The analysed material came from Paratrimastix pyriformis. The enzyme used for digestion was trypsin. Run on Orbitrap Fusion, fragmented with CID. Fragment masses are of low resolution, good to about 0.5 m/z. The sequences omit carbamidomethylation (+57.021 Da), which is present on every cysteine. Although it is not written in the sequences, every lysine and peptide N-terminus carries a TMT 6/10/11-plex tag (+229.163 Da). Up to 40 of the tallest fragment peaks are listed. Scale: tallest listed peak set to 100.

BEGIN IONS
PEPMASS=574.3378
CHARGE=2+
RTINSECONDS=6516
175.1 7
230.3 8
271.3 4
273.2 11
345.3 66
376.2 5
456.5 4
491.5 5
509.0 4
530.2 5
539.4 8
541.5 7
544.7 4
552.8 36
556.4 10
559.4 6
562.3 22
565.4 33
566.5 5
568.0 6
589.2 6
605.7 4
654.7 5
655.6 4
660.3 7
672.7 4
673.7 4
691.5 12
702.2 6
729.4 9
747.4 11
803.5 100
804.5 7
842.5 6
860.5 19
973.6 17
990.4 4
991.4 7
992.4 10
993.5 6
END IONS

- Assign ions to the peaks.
  175.1 = y1; 345.3 = b1; 559.4 = y5; 565.4 = prec-H2O++; 660.3 = b4; 729.4 = b5-H2O; 747.4 = b5; 803.5 = y7; 804.5 = y7 M+1; 842.5 = b6-H2O; 860.5 = b6; 973.6 = b7

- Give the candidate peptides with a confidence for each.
  DPFASIIR
Assignment confidence: secure

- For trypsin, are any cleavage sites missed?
  No, none.

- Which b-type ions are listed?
  b1, b4, b5, b6 and b7.